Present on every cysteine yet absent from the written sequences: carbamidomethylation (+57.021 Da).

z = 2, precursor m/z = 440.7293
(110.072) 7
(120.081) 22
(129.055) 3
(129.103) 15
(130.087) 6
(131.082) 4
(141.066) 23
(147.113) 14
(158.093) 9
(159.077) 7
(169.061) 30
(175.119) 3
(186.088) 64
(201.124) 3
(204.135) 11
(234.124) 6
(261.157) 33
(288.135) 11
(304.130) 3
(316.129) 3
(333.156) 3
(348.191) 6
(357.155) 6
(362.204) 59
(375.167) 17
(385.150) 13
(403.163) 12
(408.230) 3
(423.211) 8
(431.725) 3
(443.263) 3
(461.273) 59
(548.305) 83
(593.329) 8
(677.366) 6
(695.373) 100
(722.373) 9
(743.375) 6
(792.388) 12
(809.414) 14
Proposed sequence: ANFSVTGGK
Probability correct: 99%
Precursor error: -1.1 ppm; Cleavages seen: 8 of 8; Observed mass: 879.444 Da; Order not shown by the fragments: none
Fragment ions: 695.373 is y7+, 548.305 is y6+, 186.088 is b2+, 461.273 is y5+, 362.204 is y4+, 261.157 is y3+, 169.061 is b2-NH3+, 141.066 is int(TG-H2O), 120.081 is immonium F, 129.103 is y1-H2O+, 147.113 is y1+, 809.414 is y8+, 403.163 is b4-NH3+, 792.388 is y8-NH3+, 204.135 is y2+, 158.093 is a2+, 159.077 is int(TG), 130.087 is y1-NH3+, 348.191 is y7++, 677.366 is y7-H2O+, 131.082 is int(TG-CO), 316.129 is b3-NH3+, 443.263 is y5-H2O+, 431.725 is parent-H2O++, 333.156 is b3+, 201.124 is int(VT)

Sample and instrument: The sample analysed here came from Homo sapiens. Fragmentation = HCD.